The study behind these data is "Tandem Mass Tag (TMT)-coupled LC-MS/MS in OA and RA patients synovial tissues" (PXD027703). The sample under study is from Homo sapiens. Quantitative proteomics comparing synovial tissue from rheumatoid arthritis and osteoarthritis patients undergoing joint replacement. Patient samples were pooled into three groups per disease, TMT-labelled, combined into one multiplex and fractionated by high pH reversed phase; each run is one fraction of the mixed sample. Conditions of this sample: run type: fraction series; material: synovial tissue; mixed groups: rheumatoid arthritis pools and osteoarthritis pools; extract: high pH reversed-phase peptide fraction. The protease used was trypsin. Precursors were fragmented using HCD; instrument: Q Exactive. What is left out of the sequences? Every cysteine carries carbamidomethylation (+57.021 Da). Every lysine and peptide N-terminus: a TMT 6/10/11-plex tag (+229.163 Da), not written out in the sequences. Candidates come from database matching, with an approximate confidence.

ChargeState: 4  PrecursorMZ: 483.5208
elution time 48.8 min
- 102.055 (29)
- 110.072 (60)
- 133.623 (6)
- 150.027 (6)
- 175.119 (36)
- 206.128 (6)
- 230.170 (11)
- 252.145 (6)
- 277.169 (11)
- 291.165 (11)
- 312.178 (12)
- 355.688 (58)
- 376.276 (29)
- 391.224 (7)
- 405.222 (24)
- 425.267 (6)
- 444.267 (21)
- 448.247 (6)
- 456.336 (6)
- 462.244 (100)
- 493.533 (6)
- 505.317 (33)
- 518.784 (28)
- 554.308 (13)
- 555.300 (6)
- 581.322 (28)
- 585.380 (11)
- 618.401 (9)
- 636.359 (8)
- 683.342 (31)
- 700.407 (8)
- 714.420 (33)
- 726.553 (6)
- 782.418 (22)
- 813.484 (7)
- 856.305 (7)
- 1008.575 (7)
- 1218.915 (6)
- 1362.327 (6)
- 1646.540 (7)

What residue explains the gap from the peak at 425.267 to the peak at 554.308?
The gap comes to 129.041. The residue that fits is glutamate (E), residue mass 129.043.

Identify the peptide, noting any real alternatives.
VDHEVNLLVEEIHR - 99%

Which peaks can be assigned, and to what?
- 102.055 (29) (imm(E))
- 110.072 (60) (imm(H))
- 133.623 (6) (?)
- 150.027 (6) (?)
- 175.119 (36) (y1)
- 206.128 (6) (?)
- 230.170 (11) (whole tag)
- 252.145 (6) (?)
- 277.169 (11) (?)
- 291.165 (11) (b3²⁺)
- 312.178 (12) (y2)
- 355.688 (58) (b4²⁺)
- 376.276 (29) (?)
- 391.224 (7) (?)
- 405.222 (24) (b5²⁺)
- 425.267 (6) (y3)
- 444.267 (21) (b2)
- 448.247 (6) (y7²⁺)
- 456.336 (6) (?)
- 462.244 (100) (b6²⁺)
- 493.533 (6) (?)
- 505.317 (33) (?)
- 518.784 (28) (b7²⁺)
- 554.308 (13) (y4)
- 555.300 (6) (?)
- 581.322 (28) (b3)
- 585.380 (11) (?)
- 618.401 (9) (?)
- 636.359 (8) (?)
- 683.342 (31) (y5)
- 700.407 (8) (?)
- 714.420 (33) (?)
- 726.553 (6) (?)
- 782.418 (22) (y6)
- 813.484 (7) (?)
- 856.305 (7) (?)
- 1008.575 (7) (y8)
- 1218.915 (6) (?)
- 1362.327 (6) (?)
- 1646.540 (7) (?)

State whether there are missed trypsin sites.
No.